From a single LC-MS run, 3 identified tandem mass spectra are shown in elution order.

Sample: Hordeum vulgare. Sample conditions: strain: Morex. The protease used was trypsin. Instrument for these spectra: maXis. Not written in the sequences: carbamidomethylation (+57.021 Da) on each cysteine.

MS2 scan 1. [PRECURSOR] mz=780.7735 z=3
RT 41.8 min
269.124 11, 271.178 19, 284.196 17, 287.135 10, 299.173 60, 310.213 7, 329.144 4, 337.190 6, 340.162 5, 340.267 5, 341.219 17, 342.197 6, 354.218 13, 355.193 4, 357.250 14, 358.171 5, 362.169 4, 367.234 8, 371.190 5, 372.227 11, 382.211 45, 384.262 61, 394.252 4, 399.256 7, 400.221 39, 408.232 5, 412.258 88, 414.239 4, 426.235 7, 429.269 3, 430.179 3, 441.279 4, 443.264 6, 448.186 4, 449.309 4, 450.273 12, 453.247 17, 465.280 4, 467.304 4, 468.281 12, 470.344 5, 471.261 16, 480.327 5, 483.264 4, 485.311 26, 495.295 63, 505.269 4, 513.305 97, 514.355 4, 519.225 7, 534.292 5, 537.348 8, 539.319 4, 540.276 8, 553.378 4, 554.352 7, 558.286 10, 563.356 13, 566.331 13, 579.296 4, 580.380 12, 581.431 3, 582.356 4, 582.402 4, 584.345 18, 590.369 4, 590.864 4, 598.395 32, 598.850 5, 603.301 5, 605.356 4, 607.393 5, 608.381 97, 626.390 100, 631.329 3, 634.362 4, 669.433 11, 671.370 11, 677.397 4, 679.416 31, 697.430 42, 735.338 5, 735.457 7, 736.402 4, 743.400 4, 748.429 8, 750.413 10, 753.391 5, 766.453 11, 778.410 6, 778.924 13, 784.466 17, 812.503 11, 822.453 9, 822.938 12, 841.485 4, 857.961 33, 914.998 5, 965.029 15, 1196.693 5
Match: LLGGATIASGGVM[Oxidation]PNIHQHLLPK
Est. probability: 0.99
Elemental formula: C104H174N30O29S | Error: +8.7 ppm | Intensity explained: 62% | Backbone bonds with an ion: 12 of 22 | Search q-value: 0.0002 | From protein: Histone H2A (LOC123425799, F2D4K3)
Explained peaks:
357.25,y3
607.39,y5
735.46,y6
1196.69,y10
598.85,y10^2+
750.41,y13^2+
778.92,y14^2+
822.45,y15^2+
857.96,y16^2+
965.03,y18^2+
284.20,b3
341.22,b4
412.26,b5
513.31,b6
626.39,b7
697.43,b8
784.47,b9
841.49,b10
590.37,y5-NH3
394.25,b5-H2O
495.30,b6-H2O
608.38,b7-H2O
679.42,b8-H2O
766.45,b9-H2O
384.26,a5
485.31,a6
598.40,a7
669.43,a8
287.14,int. GGAT
299.17,int. LGGA

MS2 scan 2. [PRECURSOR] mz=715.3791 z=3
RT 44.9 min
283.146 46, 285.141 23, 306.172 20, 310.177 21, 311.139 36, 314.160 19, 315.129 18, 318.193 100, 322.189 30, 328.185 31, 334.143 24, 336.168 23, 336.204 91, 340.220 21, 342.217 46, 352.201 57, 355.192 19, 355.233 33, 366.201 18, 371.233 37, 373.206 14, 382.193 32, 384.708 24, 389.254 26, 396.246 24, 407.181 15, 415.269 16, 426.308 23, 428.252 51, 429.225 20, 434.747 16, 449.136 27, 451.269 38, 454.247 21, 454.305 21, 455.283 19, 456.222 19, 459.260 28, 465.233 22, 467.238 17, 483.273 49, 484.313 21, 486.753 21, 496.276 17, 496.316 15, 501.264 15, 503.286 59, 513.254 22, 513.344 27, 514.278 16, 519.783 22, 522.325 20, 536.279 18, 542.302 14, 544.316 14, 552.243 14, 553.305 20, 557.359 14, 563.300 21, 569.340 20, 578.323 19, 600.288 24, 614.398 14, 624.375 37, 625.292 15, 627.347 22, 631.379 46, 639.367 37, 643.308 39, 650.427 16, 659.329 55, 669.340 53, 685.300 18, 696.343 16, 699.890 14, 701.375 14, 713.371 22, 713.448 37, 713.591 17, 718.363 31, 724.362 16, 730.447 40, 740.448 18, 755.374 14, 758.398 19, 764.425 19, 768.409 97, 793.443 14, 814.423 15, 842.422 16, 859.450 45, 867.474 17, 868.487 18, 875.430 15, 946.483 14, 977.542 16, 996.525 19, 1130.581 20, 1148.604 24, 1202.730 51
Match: HVVFGEVVEGM[Oxidation]DVVKNIEK
Est. probability: 0.99
Elemental formula: C95H154N24O30S | Error: +8.0 ppm | Intensity explained: 30% | Backbone bonds with an ion: 9 of 18 | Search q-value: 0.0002 | From protein: Peptidyl-prolyl cis-trans isomerase (LOC123402860, A0A8I6Y1Y4)
Explained peaks:
503.29,y4
631.38,y5
730.45,y6
1148.60,y10
336.20,b3
483.27,b4
669.34,b6
768.41,b7
384.71,b7^2+
867.47,b8
996.53,b9
371.23,y3-H2O
1130.58,y10-H2O
318.19,b3-H2O
455.28,a4
334.14,int. FGE
342.22,int. VKN
449.14,int. EGM[Oxidation]D

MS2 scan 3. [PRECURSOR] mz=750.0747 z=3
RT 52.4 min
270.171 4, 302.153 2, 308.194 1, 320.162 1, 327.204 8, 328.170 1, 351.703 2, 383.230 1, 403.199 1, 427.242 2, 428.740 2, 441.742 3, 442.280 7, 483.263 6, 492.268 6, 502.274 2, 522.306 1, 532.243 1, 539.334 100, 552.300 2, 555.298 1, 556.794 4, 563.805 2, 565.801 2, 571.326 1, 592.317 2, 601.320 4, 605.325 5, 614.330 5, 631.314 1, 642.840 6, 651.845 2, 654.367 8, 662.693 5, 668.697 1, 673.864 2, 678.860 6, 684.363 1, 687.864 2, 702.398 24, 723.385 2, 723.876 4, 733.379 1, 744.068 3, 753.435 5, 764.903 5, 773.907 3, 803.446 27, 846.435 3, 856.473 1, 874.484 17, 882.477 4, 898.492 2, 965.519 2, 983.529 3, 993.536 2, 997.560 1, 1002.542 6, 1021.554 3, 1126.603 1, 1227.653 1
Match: MIPTKPMVVETFATYPPLGR
Est. probability: 0.99
Elemental formula: C104H166N24O27S2 | Error: +10.1 ppm | Intensity explained: 79% | Backbone bonds with an ion: 11 of 19 | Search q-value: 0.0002
Explained peaks:
442.28,y4
539.33,y5
270.17,y5^2+
702.40,y6
351.70,y6^2+
803.45,y7
874.48,y8
1021.55,y9
1002.54,y18^2+
668.70,y18^3+
571.33,b5
898.49,b8
997.56,b9
1126.60,b10
563.81,b10^2+
1227.65,b11
614.33,b11^2+
687.86,b12^2+
723.39,b13^2+
773.91,b14^2+
522.31,y5-NH3
856.47,y8-H2O
428.74,y8-H2O^2+
502.27,y9-H2O^2+
993.54,y18-H2O^2+
555.30,b10-NH3^2+
605.33,b11-H2O^2+
678.86,b12-H2O^2+
764.90,b14-H2O^2+
846.44,b15-H2O^2+
744.07,prec-H2O^3+
302.15,int. TFA-H2O
320.16,int. TFA
327.20,int. PTK
328.17,int. PMV
427.24,int. PMVV
654.37,int. PTKPMV